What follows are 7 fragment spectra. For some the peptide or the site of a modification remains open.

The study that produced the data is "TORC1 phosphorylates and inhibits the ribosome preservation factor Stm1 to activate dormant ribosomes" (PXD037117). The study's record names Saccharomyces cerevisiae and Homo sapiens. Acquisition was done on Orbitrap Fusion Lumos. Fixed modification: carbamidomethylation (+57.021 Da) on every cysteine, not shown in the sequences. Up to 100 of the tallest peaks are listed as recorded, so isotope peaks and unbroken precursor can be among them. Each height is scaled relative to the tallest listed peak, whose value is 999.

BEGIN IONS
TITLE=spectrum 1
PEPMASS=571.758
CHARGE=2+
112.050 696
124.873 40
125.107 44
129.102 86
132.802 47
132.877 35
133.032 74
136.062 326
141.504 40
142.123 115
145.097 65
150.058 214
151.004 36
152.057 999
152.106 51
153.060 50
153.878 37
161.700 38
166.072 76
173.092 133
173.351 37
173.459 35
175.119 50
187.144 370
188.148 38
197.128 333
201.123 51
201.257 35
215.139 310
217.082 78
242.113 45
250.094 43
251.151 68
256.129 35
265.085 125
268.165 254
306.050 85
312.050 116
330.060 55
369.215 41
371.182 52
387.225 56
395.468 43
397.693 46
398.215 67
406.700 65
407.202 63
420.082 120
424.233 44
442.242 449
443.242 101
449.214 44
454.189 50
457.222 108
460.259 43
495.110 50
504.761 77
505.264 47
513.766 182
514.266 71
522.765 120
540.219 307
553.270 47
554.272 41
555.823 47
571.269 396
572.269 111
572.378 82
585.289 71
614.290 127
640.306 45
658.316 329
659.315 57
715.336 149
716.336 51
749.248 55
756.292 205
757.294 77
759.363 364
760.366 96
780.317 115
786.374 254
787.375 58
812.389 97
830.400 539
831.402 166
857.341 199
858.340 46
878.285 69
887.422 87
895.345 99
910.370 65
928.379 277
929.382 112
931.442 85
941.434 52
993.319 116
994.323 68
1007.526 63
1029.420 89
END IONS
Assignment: LTATSEPTS[Phospho]R (65%) or LTATSEPT[Phospho]SR (30%)
The peaks do not settle the modification site.
Peak annotations (first sequence):
- 175.119: y1 +R
- 540.219: y4 +PTS[Phospho]
- 756.292: y6 +SE
- 857.341: y7 +T
- 928.379: y8 +A
- 1029.420: y9 +T
- 215.139: b2 +LT
- 387.225: b4 +AT
- 442.242: y4-H3PO4
- 658.316: y6-H3PO4
- 759.363: y7-H3PO4
- 830.400: y8-H3PO4
- 910.370: y8-H2O
- 931.442: y9-H3PO4
- 197.128: b2-H2O
- 268.165: b3-H2O
- 369.215: b4-H2O
- 585.289: b6-H2O
- 187.144: a2
- 522.765: prec-H3PO4++
- 145.097: internal-TA-CO
- 173.092: internal-TA
- 217.082: internal-SE
- 188.148: a2 iso1
- 443.242: y4-H3PO4 iso1
- 659.315: y6-H3PO4 iso1
- 757.294: y6 iso1
- 760.366: y7-H3PO4 iso1
- 831.402: y8-H3PO4 iso1
- 858.340: y7 iso1
- 929.382: y8 iso1

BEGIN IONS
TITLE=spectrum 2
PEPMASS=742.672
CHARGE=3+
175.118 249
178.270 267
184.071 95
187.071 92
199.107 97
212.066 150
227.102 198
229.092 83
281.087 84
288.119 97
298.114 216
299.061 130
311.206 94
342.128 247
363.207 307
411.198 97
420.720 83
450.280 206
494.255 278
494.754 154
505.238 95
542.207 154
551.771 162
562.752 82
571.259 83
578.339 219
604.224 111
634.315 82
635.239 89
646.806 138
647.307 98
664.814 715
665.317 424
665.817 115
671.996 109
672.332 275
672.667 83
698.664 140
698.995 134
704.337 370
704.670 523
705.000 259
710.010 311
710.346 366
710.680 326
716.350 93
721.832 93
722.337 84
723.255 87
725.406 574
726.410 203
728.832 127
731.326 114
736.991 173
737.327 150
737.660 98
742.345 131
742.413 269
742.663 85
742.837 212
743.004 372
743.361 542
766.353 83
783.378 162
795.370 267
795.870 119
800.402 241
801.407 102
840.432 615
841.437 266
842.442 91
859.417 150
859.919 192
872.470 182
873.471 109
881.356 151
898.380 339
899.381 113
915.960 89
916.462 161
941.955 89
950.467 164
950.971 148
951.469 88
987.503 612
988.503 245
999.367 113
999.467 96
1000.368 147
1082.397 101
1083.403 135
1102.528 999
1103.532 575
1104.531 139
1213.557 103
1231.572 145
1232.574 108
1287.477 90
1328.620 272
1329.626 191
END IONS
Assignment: NNS[Phospho]LKFNPEDFDFQFKR (99%)
Peak annotations:
- 175.118: y1 +R
- 450.280: y3 +FK
- 578.339: y4 +Q
- 725.406: y5 +F
- 363.207: y5++
- 840.432: y6 +D
- 420.720: y6++
- 987.503: y7 +F
- 494.255: y7++
- 1102.528: y8 +D
- 551.771: y8++
- 1231.572: y9 +E
- 1328.620: y10 +P
- 664.814: y10++
- 721.832: y11++ +N
- 795.370: y12++ +F
- 859.417: y13++ +K
- 915.960: y14++ +L
- 999.467: y15++ +S[Phospho]
- 229.092: b2 +NN
- 898.380: b7
- 1213.557: y9-H2O
- 950.467: y15-H3PO4++
- 212.066: b2-NH3
- 298.114: b3-H3PO4
- 411.198: b4-H3PO4
- 800.402: b7-H3PO4
- 881.356: b7-NH3
- 571.259: b10-H3PO4++
- 710.010: prec-H3PO4+++
- 736.991: prec-NH3+++
- 742.663: prec+++
- 199.107: internal-PE-CO
- 227.102: internal-PE
- 281.087: internal-S[Phospho]L
- 342.128: internal-PED
- 604.224: internal-PEDFD
- 494.754: y7++ iso1
- 665.317: y10++ iso1
- 665.817: y10++ iso2
- 710.346: prec-H3PO4+++ iso1
- 710.680: prec-H3PO4+++ iso2
- 722.337: y11++ iso1
- 726.410: y5 iso1
- 737.327: prec-NH3+++ iso1
- 737.660: prec-NH3+++ iso2
- 795.870: y12++ iso1
- 801.407: b7-H3PO4 iso1
- 841.437: y6 iso1
- 842.442: y6 iso2
- 859.919: y13++ iso1
- 899.381: b7 iso1
- 916.462: y14++ iso1
- 950.971: y15-H3PO4++ iso1
- 951.469: y15-H3PO4++ iso2
- 988.503: y7 iso1
- 1103.532: y8 iso1
- 1104.531: y8 iso2
- 1232.574: y9 iso1
- 1329.626: y10 iso1

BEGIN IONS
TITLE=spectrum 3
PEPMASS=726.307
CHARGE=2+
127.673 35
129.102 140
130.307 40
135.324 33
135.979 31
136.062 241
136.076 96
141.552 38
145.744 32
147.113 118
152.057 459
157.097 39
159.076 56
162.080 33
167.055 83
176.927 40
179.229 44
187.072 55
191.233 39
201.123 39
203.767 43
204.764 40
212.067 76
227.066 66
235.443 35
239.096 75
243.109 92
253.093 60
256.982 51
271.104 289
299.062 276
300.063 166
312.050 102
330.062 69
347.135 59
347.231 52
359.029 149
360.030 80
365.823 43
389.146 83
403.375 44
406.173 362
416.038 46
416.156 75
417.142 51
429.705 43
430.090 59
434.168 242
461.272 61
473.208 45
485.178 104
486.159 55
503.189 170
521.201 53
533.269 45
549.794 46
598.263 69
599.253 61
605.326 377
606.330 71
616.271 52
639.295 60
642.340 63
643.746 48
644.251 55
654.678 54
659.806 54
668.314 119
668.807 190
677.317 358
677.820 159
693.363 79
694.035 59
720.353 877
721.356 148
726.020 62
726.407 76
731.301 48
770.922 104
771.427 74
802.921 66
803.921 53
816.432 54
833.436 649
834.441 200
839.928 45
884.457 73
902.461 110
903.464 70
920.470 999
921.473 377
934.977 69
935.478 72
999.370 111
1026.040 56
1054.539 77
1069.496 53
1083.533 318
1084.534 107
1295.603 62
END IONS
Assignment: SS[Phospho]NYSLDGSNSLK (55%) or S[Phospho]SNYSLDGSNSLK (45%)
The peaks do not settle the modification site.
Peak annotations (first sequence):
- 147.113: y1 +K
- 347.231: y3 +SL
- 461.272: y4 +N
- 605.326: y6 +GS
- 720.353: y7 +D
- 833.436: y8 +L
- 920.470: y9 +S
- 1083.533: y10 +Y
- 129.102: y1-H2O
- 902.461: y9-H2O
- 533.269: y10-H2O++
- 271.104: b3-H3PO4
- 434.168: b4-H3PO4
- 521.201: b5-H3PO4
- 677.317: prec-H3PO4++
- 201.123: internal-SL
- 136.076: imm(Y)
- 606.330: y6 iso1
- 677.820: prec-H3PO4++ iso1
- 721.356: y7 iso1
- 834.441: y8 iso1
- 903.464: y9-H2O iso1
- 921.473: y9 iso1
- 1084.534: y10 iso1

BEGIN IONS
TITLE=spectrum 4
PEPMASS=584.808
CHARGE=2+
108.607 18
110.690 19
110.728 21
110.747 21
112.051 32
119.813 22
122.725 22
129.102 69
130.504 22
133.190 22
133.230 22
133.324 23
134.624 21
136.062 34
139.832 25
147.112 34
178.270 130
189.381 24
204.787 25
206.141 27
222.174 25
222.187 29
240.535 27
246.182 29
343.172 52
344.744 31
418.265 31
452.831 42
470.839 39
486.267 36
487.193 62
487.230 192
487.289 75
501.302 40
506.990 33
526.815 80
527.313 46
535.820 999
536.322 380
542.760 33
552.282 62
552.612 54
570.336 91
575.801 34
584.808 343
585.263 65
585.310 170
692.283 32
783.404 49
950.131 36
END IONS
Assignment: RADVKT[Phospho]ATVK (90%) or RADVKTAT[Phospho]VK (10%)
The peaks do not settle the modification site.
Peak annotations (first sequence):
- 147.112: y1 +K
- 246.182: y2 +V
- 418.265: y4 +AT
- 343.172: b3 +RAD
- 570.336: b5 +VK
- 129.102: y1-H2O
- 501.302: y5-H3PO4
- 535.820: prec-H3PO4++
- 575.801: prec-H2O++
- 584.808: prec++
- 536.322: prec-H3PO4++ iso1
- 585.310: prec++ iso1

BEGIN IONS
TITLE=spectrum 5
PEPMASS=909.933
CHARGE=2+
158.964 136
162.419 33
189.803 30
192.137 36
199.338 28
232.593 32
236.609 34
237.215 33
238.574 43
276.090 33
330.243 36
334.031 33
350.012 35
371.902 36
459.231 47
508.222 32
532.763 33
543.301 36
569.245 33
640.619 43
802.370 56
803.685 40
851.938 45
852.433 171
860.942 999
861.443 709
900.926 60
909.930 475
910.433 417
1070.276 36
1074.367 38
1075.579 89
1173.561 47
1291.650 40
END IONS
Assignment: unidentified

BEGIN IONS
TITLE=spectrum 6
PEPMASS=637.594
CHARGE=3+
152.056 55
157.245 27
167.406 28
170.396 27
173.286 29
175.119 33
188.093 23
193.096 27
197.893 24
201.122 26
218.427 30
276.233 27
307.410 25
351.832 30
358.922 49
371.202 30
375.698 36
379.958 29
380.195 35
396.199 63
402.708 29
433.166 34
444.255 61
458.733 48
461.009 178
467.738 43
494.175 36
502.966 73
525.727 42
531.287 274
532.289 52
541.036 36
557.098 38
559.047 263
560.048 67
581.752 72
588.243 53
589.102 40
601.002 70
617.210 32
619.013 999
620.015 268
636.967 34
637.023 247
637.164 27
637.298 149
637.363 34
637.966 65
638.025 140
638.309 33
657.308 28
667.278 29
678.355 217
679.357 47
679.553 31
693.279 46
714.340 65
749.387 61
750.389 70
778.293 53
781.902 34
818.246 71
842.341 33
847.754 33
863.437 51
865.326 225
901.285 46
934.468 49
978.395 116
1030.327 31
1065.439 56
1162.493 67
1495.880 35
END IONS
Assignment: RSS[Phospho]T[Phospho]PETENAFSATPR (45%) or RS[Phospho]ST[Phospho]PETENAFSATPR (40%) or RS[Phospho]S[Phospho]TPETENAFSATPR (15%)
The peaks do not settle the modification site.
Peak annotations (first sequence):
- 175.119: y1 +R
- 444.255: y4 +ATP
- 531.287: y5 +S
- 678.355: y6 +F
- 749.387: y7 +A
- 863.437: y8 +N
- 818.246: b6
- 617.210: b10++
- 494.175: b4-H3PO4
- 901.285: b7-H2O
- 1030.327: b8-H2O
- 532.289: y5 iso1
- 679.357: y6 iso1

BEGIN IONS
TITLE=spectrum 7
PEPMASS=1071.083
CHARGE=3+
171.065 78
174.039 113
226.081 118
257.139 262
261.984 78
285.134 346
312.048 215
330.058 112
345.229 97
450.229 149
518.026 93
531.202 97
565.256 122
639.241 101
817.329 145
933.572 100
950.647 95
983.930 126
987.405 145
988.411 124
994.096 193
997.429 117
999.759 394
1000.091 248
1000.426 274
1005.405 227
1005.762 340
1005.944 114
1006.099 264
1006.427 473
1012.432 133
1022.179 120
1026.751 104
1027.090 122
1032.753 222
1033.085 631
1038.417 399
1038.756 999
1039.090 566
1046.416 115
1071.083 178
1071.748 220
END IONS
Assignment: no peptide assigned